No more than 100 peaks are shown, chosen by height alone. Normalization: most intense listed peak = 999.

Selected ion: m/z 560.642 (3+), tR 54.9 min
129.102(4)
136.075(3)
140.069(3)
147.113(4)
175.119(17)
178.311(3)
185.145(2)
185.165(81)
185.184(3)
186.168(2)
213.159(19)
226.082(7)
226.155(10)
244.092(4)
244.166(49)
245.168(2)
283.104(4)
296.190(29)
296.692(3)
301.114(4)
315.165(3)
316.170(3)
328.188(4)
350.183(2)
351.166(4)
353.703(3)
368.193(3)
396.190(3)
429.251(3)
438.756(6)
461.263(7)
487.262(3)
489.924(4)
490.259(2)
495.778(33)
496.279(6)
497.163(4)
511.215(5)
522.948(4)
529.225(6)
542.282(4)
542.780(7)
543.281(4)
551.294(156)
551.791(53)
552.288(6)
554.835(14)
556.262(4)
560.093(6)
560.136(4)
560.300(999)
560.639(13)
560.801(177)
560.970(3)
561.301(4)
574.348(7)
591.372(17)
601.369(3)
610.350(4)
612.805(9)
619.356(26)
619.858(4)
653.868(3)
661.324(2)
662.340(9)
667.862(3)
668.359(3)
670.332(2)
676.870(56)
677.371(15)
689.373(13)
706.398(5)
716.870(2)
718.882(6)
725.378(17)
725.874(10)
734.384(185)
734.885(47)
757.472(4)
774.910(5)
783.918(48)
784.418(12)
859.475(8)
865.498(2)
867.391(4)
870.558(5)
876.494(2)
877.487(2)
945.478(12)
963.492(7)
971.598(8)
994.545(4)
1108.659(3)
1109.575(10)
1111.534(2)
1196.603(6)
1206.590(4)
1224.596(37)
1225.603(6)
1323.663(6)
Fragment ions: 147.113 y1 +K | 244.166 y2 +P | 601.369 y5 +PFI | 757.472 y6 +R | 870.558 y7 +I | 971.598 y8 +T | 1108.659 y9 +H | 554.835 y9++ | 619.356 y10++ +E | 676.870 y11++ +N[+0.9840] | 734.384 y12++ +D | 489.924 y12+++ | 783.918 y13++ +V | 522.948 y13+++ | 213.159 b2 +LV | 328.188 b3 +D | 1323.663 b11 | 662.340 b11++ | 718.882 b12++ +I | 129.102 y1-H2O | 226.155 y2-H2O | 610.350 y10-H2O++ | 667.862 y11-H2O++ | 725.378 y12-H2O++ | 774.910 y13-H2O++ | 185.165 a2 | 560.639 parent+++ | 497.163 internal DN[+0.9840]EH | 186.168 a2 13C | 245.168 y2 13C | 490.259 y12+++ 13C | 560.970 parent+++ 13C | 561.301 parent+++ 13C2 | 619.858 y10++ 13C | 668.359 y11-H2O++ 13C | 677.371 y11++ 13C | 725.874 y12-H2O++ 13C | 734.885 y12++ 13C | 784.418 y13++ 13C
Call: LVDN[+0.9840]EHTIRPFIPK [high]
Modified residues: deamidation on N4 | Elemental formula: C77H122N20O22 | Calculated mass: 1678.9043 Da | Share of listed intensity explained: 29% | Measured neutral mass: 1678.904 Da | Order not shown by the fragments: P10-F11

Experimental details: Species listed for the study: Yarrowia lipolytica and Rhodotorula toruloides. Experimental condition: strain: IFO0880; material: cells; method: label-free data-dependent acquisition, Orbitrap Fusion Lumos. Proteins were digested with trypsin. Precursors were fragmented using HCD.